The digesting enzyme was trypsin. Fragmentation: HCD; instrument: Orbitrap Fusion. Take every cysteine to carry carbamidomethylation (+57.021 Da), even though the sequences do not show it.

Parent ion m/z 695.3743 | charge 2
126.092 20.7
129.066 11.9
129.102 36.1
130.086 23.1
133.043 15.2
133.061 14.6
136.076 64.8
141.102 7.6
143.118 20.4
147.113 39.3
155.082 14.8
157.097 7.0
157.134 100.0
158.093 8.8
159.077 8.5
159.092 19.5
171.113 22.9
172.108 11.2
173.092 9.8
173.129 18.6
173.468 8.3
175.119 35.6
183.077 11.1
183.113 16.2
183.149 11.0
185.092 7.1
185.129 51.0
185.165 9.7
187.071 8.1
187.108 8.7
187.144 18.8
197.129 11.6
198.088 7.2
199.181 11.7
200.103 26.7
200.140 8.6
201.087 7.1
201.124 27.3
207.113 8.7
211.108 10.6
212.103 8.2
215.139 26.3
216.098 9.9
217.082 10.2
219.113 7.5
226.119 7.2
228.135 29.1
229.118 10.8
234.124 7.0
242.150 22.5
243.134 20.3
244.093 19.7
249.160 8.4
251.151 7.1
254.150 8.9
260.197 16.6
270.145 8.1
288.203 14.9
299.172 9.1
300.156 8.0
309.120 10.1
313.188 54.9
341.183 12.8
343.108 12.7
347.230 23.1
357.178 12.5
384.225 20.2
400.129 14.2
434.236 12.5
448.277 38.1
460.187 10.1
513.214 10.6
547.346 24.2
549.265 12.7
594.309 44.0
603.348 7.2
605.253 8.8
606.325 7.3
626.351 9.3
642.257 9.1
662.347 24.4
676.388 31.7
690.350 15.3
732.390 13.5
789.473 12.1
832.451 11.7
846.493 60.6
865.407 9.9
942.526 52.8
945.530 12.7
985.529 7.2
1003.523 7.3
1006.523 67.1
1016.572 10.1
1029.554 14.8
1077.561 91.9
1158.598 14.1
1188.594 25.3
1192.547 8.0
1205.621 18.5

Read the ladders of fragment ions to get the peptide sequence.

With m/z 695.3743 and charge 2+, the precursor has a neutral mass of 1388.734 Da.

y ions read from the C-terminal end; the starting point is water plus a proton (19.018):
y1 147.113: +128.095 = K
y2 260.197: +113.084 = L/I
y3 347.230: +87.033 = S
y4 448.277: +101.047 = T
y5 547.346: +99.069 = V
y6 676.388: +129.042 = E
y7 789.473: +113.085 = L/I
y8 846.493: +57.020 = G
y9 1006.523: +160.030 = C(+57.02)
y10 1077.561: +71.038 = A
y11 1205.621: +128.060 = Q
Gap between the last y ion and the whole peptide (MH+): 184.12 = possibly A + L/I

Stepping through the b ions from the N-terminus, beginning from a proton (1.007):
b2 185.129: +184.122 = possibly A + L/I
b3 313.188: +128.059 = Q
b4 384.225: +71.037 = A

These steps get as far as [gap 184.122]QACGLEVTSLK, leaving the gaps open. L stands for leucine or isoleucine, which have the same mass.

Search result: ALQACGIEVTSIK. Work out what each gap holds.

The gap of 184.122 is AL, calculated 184.121.
Its calculated mass is 1388.733 Da, and the precursor gives 1388.734.

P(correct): 99%
Explained peaks: 157.134: a_2, 1077.561: y_10, 1006.523: y_9, 846.493: y_8, 313.188: b_3, 185.129: b_2, 594.309: y_11-H2O++, 147.113: y_1, 448.277: y_4, 129.102: y_1-H2O, 676.388: y_6, 1188.594: y_11-NH3, 547.346: y_5, 130.086: y_1-NH3, 347.230: y_3, 384.225: b_4, 1205.621: y_11, 260.197: y_2, 133.043: immonium C(cam), 789.473: y_7, 460.187: int. CGIE, 300.156: int. GIE